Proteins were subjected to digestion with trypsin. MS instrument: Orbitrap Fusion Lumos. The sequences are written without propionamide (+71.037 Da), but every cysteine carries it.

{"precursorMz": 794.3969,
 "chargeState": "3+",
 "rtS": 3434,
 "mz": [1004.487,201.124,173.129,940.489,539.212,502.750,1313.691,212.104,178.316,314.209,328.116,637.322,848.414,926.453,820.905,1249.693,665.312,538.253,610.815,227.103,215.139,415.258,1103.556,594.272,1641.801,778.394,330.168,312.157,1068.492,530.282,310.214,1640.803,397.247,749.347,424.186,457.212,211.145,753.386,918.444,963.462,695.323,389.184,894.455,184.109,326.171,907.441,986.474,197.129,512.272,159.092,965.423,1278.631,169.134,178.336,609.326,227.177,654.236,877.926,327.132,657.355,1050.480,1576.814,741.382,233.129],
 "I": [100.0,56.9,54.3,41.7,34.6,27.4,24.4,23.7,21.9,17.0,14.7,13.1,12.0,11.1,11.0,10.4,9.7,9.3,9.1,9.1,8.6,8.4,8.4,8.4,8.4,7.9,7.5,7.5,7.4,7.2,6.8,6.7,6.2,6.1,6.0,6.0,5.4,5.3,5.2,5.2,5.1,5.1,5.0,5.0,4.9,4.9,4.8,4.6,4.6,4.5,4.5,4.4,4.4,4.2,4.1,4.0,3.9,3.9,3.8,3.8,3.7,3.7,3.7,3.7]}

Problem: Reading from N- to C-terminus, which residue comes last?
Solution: Lysine, i.e. K.

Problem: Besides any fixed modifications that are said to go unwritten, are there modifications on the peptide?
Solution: Yes. Modification entry: oxidation on M19.

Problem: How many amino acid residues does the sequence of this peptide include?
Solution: 21 residues.

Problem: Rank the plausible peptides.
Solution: SLLTDPNPDDPLVPEIAHM[+15.9949]YK
Certainty: 99%
Alternatives: none in contention

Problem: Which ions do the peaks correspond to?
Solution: 457.212 y3, 594.272 y4, 665.312 y5, 778.394 y6, 907.441 y7, 1004.487 y8, 502.750 y8++, 1103.556 y9, 1313.691 y11, 657.355 y11++, 1640.803 y14, 820.905 y14++, 877.926 y15++, 926.453 y16++, 201.124 b2, 314.209 b3, 415.258 b4, 530.282 b5, 741.382 b7, 1068.492 b10, 1278.631 b12, 940.489 y8-CH4SO, 986.474 y8-H2O, 1249.693 y11-CH4SO, 1576.814 y14-CH4SO, 894.455 y16-CH4SO++, 397.247 b4-H2O, 512.272 b5-H2O, 609.326 b6-H2O, 1050.480 b10-H2O, 173.129 a2, 169.134 internal VP-CO, 184.109 internal PN-CO, 197.129 internal VP, 211.145 internal PL, 212.104 internal PN, 215.139 internal LT, 227.103 internal PE, 227.177 internal LL, 310.214 internal PLV, 312.157 internal LTD-H2O, 326.171 internal DPL, 327.132 internal DPN, 328.116 internal PDD, 330.168 internal LTD, 424.186 internal DPNP, 538.253 internal PDDPL, 539.212 internal PNPDD, 637.322 internal PDDPLV, 695.323 internal PEIAHM[+15.9949], 1641.801 y14 isotope

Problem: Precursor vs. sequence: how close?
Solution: Theoretical m/z = 794.3946, thus error = +2.9 ppm.

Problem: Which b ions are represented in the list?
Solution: b2, b3, b4, b5, b7, b10 and b12.

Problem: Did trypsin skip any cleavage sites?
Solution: Missed cleavages: none.